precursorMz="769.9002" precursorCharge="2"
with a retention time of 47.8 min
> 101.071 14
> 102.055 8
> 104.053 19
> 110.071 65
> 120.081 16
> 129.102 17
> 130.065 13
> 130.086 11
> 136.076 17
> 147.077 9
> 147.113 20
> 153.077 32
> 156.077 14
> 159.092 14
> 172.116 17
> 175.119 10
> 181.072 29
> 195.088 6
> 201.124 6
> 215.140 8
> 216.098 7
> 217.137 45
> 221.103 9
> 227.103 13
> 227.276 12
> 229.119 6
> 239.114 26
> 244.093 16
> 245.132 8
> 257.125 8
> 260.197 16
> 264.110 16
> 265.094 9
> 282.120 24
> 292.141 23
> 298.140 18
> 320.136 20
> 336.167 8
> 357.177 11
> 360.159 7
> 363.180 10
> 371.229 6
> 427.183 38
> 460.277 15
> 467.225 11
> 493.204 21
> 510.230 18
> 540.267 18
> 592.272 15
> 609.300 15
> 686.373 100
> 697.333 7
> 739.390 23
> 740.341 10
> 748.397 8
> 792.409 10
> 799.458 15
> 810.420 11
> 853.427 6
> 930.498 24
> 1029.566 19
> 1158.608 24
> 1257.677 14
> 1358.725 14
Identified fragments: 147.113 is y1 +K; 260.197 is y2 +I; 460.277 is y4 +AE; 686.373 is y6 +PE; 799.458 is y7 +I; 930.498 is y8 +M; 1029.566 is y9 +V; 1158.608 is y10 +E; 1257.677 is y11 +V; 1358.725 is y12 +T; 181.072 is b1 +[+43.0058]-H; 282.120 is b2 +T; 510.230 is b4 +VE; 609.300 is b5 +V; 740.341 is b6 +M; 853.427 is b7 +I; 540.267 is b9^2 +PE; 129.102 is y1-18; 130.086 is y1-17; 371.229 is y3-18; 264.110 is b2-18; 363.180 is b3-18; 153.077 is a1; 201.124 is int(TV); 217.137 is int(MI-28); 227.103 is int(PE); 229.119 is int(VE); 245.132 is int(MI); 298.140 is int(PEA); 360.159 is int(EVM); 427.183 is int(PEAE); 102.055 is Imm-E; 104.053 is Imm-M; 110.071 is Imm-H
Assignment: [+43.0058]-HTVEVMIPEAEIK (fairly confident, 90%)
PTMs: carbamylation on the N-terminus; Molecular formula: C67H111N17O22S; Mass error: +3.1 ppm; Backbone bonds with an ion: 10 of 12; Neutral mass: 1537.786 Da; Residues whose order the peaks leave open: P8-E9, A10-E11

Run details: The peptides come from proteins digested with trypsin. The technique used to fragment the peptides was HCD.